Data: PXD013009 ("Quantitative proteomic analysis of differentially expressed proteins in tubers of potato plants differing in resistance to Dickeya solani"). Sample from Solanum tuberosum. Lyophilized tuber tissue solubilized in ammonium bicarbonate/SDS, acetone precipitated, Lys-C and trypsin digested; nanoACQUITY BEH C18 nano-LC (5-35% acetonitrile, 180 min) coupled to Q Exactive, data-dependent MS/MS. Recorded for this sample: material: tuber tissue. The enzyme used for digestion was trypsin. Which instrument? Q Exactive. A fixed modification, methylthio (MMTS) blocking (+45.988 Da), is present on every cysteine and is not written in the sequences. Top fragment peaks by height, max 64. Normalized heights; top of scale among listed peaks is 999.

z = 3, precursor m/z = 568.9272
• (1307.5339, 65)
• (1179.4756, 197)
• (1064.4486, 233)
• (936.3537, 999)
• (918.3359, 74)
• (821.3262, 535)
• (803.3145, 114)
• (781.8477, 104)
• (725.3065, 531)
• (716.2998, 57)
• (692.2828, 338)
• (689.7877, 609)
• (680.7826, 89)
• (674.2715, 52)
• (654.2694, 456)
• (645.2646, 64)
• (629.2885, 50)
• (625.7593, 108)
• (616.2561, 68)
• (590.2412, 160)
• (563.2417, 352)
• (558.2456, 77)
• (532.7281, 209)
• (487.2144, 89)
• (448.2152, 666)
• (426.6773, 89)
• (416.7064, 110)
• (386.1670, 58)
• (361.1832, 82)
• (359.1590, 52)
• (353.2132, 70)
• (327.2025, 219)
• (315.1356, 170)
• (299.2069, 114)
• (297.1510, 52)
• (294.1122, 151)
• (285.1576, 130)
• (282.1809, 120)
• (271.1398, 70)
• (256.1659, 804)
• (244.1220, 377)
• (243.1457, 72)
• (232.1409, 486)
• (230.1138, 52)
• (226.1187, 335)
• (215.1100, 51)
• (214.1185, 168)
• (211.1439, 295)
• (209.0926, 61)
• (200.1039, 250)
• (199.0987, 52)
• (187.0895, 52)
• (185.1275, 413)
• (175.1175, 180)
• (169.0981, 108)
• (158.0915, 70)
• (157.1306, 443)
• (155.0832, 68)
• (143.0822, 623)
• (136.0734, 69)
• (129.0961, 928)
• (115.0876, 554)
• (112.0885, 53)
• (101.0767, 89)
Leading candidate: AALAAGADKDEEDSEGR
Estimated confidence: almost certain, 99%
Modified residues: none
Formula: C67H109N21O31
Error: -0.0 ppm
Share of listed intensity explained: 69%
Protein's organism: Solanum tuberosum
Measured neutral mass: 1703.760 Da
Stretches of unproven order: none
What each peak is:
• (1307.5339, 65) [y12]
• (1179.4756, 197) [y10]
• (1064.4486, 233) [y9]
• (936.3537, 999) [y8]
• (918.3359, 74) [y8-H2O]
• (821.3262, 535) [y7]
• (803.3145, 114) [y7-H2O]
• (781.8477, 104) [y15^2]
• (725.3065, 531) [y14^2]
• (716.2998, 57) [y14-H2O^2]
• (692.2828, 338) [y6]
• (689.7877, 609) [y13^2]
• (680.7826, 89) [y13-H2O^2]
• (674.2715, 52) [y6-H2O]
• (654.2694, 456) [y12^2]
• (645.2646, 64) [y12-H2O^2]
• (629.2885, 50) [b13^2]
• (625.7593, 108) [y11^2]
• (616.2561, 68) [?]
• (590.2412, 160) [y10^2]
• (563.2417, 352) [y5]
• (558.2456, 77) [?]
• (532.7281, 209) [y9^2]
• (487.2144, 89) [?]
• (448.2152, 666) [y4]
• (426.6773, 89) [?]
• (416.7064, 110) [?]
• (386.1670, 58) [?]
• (361.1832, 82) [y3]
• (359.1590, 52) [int DKD]
• (353.2132, 70) [?]
• (327.2025, 219) [b4]
• (315.1356, 170) [?]
• (299.2069, 114) [a4]
• (297.1510, 52) [?]
• (294.1122, 151) [?]
• (285.1576, 130) [?]
• (282.1809, 120) [?]
• (271.1398, 70) [int AAGA]
• (256.1659, 804) [b3]
• (244.1220, 377) [?]
• (243.1457, 72) [?]
• (232.1409, 486) [y2]
• (230.1138, 52) [?]
• (226.1187, 335) [?]
• (215.1100, 51) [?]
• (214.1185, 168) [?]
• (211.1439, 295) [?]
• (209.0926, 61) [?]
• (200.1039, 250) [int AAG]
• (199.0987, 52) [?]
• (187.0895, 52) [?]
• (185.1275, 413) [int AL]
• (175.1175, 180) [y1]
• (169.0981, 108) [?]
• (158.0915, 70) [y1-NH3]
• (157.1306, 443) [?]
• (155.0832, 68) [?]
• (143.0822, 623) [b2]
• (136.0734, 69) [?]
• (129.0961, 928) [?]
• (115.0876, 554) [a2]
• (112.0885, 53) [?]
• (101.0767, 89) [?]